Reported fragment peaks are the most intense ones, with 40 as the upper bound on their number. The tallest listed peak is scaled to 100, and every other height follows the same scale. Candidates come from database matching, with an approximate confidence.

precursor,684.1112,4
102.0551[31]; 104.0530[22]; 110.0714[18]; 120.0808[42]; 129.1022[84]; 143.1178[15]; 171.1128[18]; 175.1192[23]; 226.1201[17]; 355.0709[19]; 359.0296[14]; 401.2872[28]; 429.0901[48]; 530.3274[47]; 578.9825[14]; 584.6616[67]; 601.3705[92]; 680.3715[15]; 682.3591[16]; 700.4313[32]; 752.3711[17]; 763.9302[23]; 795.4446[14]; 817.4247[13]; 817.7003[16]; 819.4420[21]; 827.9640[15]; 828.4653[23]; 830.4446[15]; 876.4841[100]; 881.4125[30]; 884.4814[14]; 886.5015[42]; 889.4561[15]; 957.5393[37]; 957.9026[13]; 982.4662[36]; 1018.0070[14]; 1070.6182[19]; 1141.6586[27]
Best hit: M(ox)KVETFETPQDAAKALAGEVAELIR (confidence 99%)
Precursor error: +3.7 ppm | Explained intensity: 71% | Cleavages seen: 14 of 24 | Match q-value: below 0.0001 | From protein: Glucosamine-6-phosphate deaminase (nagB, B2UN29) | Stretches of unproven order: M1-F6, D11-K14, G18-E19
Explained peaks:
| m/z | ion |
|---|---|
| 175.1192 | y1 |
| 401.2872 | y3 |
| 530.3274 | y4 |
| 601.3705 | y5 |
| 700.4313 | y6 |
| 886.5015 | y8 |
| 957.5393 | y9 |
| 1070.6182 | y10 |
| 1141.6586 | y11 |
| 763.9302 | y15²⁺ |
| 827.9640 | y16²⁺ |
| 876.4841 | y17²⁺ |
| 584.6616 | y17³⁺ |
| 752.3711 | b6 |
| 881.4125 | b7 |
| 982.4662 | b8 |
| 819.4420 | y16-NH3²⁺ |
| 143.1178 | int(VA-CO) |
| 171.1128 | int(VA) |
| 226.1201 | int(PQ) |
| 102.0551 | imm(E) |
| 104.0530 | imm(M) |
| 120.0808 | imm(F) |
| 828.4653 | y16²⁺ isotope |

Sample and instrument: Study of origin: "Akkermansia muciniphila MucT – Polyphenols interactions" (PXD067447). The origin of the sample is Akkermansia muciniphila ATCC BAA-835. Conditions of this sample: strain: MucT (ATCC BAA-835); material: cells; medium: basal medium; treatment: vehicle control; time: 12 h. Proteins were cut into peptides with trypsin. Acquisition: HCD on Orbitrap Exploris 480.